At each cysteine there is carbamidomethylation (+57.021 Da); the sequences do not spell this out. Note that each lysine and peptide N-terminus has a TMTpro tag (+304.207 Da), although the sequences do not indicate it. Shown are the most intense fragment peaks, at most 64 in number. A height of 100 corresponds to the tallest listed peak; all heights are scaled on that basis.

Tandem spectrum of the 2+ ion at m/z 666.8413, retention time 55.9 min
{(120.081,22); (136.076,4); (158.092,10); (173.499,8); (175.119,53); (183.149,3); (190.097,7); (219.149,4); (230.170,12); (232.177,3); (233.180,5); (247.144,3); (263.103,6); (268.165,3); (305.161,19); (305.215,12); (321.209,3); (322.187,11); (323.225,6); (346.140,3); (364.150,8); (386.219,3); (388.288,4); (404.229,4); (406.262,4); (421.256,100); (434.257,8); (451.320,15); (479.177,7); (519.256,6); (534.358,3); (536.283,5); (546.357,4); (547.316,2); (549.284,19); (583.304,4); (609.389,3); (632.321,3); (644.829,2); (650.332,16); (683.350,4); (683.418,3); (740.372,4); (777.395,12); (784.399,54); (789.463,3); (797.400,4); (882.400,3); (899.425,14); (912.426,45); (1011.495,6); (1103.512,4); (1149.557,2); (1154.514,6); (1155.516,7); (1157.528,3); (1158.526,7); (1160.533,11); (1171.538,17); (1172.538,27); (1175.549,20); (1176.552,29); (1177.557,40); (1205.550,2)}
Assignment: EDTFDVFR
Posterior probability: 99%
Elemental formula: C54[13C]7H90N12[15N]2O19
Precursor error: -0.1 ppm
Cleavages seen: 7 of 7
Protein match: Splicing factor, arginine/serine-rich 14 (Predicted) (Sugp2, A6KA71)
Protein positions: 1047-1054
Taxon: Rattus norvegicus
Measured neutral mass: 1331.668 Da
Residues the ladder does not order: none
Annotated peaks:
175.119  y1+
322.187  y2+
421.256  y3+
536.283  y4+
683.350  y5+
784.399  y6+
899.425  y7+
434.257  b1+
549.284  b2+
650.332  b3+
797.400  b4+
912.426  b5+
1011.495  b6+
158.092  y1-NH3+
305.161  y2-NH3+
404.229  y3-NH3+
519.256  y4-NH3+
882.400  y7-NH3+
632.321  b3-H2O+
406.262  a1+
219.149  int. VF-CO
247.144  int. VF
263.103  int. FD
346.140  int. DTF-H2O
364.150  int. DTF
479.177  int. DTFD
120.081  imm F
305.215  tag ion

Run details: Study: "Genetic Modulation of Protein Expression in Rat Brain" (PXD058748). In terms of species, the sample is from Rattus norvegicus. The sample was digested using trypsin. MS instrument: Orbitrap Fusion | fragmentation: HCD.